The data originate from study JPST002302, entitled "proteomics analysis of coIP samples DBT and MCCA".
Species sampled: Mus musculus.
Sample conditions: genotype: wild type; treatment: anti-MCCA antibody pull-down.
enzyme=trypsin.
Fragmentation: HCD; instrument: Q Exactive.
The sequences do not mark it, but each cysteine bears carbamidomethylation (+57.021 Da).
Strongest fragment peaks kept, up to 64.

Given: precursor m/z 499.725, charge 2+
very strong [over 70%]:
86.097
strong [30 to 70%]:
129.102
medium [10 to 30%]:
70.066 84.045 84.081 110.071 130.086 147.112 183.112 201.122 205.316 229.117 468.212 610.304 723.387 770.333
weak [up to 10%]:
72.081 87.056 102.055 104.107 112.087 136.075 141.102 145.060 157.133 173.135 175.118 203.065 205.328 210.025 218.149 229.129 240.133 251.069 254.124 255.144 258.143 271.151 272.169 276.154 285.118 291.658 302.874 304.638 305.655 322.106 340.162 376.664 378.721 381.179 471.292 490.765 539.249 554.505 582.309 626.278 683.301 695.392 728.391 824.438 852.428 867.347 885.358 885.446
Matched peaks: 147.11 (y1); 218.15 (y2); 381.18 (y3); 468.21 (y4); 539.25 (y5); 626.28 (y6); 683.30 (y7); 770.33 (y8); 885.36 (y9); 229.12 (b2); 129.10 (y1-H2O); 130.09 (y1-NH3); 304.64 (y6-H2O 2+); 376.66 (y8-H2O 2+); 867.35 (y9-H2O); 201.12 (a2); 145.06 (int(SG)); 203.07 (int(DS)); 251.07 (int(SM[Dioxidation])); 322.11 (int(ASM[Dioxidation])); 84.08 (imm. K-NH3); 86.10 (imm. L/I)
Sequence: LDSGSASM[Dioxidation]AK 90%
Mods: dioxidation on M8
Theoretical neutral mass: 997.4386 Da
Matched intensity: 55%
Cleavages seen: 9 of 9
Source protein: Long-chain specific acyl-CoA dehydrogenase, mitochondrial (Acadl, P51174)
Protein positions: 360-369
Organism: Mus musculus
Measured neutral mass: 997.435 Da
Order taken from the database: none